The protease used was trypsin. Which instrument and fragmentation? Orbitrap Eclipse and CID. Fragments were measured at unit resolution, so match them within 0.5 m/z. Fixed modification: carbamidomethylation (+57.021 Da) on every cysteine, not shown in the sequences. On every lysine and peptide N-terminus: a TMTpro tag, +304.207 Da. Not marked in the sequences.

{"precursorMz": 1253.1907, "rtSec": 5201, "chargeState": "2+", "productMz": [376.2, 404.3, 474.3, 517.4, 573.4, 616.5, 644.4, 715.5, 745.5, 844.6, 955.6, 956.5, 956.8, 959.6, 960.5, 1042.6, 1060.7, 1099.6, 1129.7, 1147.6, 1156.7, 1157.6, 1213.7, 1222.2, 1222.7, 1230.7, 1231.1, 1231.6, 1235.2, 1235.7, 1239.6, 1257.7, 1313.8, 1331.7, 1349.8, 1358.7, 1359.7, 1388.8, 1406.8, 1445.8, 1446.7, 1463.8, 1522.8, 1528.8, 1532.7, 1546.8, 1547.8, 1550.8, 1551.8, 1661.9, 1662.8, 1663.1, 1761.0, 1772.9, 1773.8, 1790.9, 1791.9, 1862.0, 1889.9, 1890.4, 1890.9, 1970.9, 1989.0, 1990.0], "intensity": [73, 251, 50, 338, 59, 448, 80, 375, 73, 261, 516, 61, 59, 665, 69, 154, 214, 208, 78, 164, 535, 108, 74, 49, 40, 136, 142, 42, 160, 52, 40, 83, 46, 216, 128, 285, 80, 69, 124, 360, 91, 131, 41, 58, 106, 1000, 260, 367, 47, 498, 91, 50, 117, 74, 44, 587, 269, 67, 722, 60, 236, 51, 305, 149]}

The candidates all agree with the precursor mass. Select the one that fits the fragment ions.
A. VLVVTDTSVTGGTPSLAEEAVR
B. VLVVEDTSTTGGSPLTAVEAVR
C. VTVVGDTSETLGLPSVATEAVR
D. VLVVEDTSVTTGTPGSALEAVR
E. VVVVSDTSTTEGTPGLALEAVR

B fits best.

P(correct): 0.99
Marked peaks:
m/z 376.2: a1+
m/z 404.3: b1+
m/z 474.3: y4+
m/z 517.4: b2+
m/z 573.4: y5+
m/z 616.5: b3+
m/z 644.4: y6+
m/z 715.5: b4+
m/z 745.5: y7+
m/z 844.6: b5+
m/z 955.6: y9+
m/z 956.5: y9+ isotope
m/z 959.6: b6+
m/z 960.5: b6+ isotope
m/z 1042.6: y10+ or b7-H2O+
m/z 1060.7: b7+
m/z 1099.6: y11+
m/z 1129.7: b8-H2O+
m/z 1147.6: b8+
m/z 1156.7: y12+
m/z 1157.6: y12+ isotope
m/z 1230.7: b9-H2O+
m/z 1239.6: y13-H2O+
m/z 1257.7: y13+
m/z 1331.7: b10-H2O+
m/z 1349.8: b10+
m/z 1358.7: y14+
m/z 1359.7: y14+ isotope
m/z 1388.8: b11-H2O+
m/z 1406.8: b11+
m/z 1445.8: y15+
m/z 1446.7: y15+ isotope
m/z 1463.8: b12+
m/z 1522.8: a13+
m/z 1528.8: y16-H2O+
m/z 1532.7: b13-H2O+
m/z 1546.8: y16+
m/z 1547.8: y16+ isotope
m/z 1550.8: b13+
m/z 1551.8: b13+ isotope
m/z 1661.9: y17+
m/z 1662.8: y17+ isotope
m/z 1761.0: b15+
m/z 1772.9: y18-H2O+
m/z 1773.8: y18-H2O+ isotope
m/z 1790.9: y18+
m/z 1791.9: y18+ isotope
m/z 1862.0: b16+
m/z 1889.9: y19+
m/z 1989.0: y20+
m/z 1990.0: y20+ isotope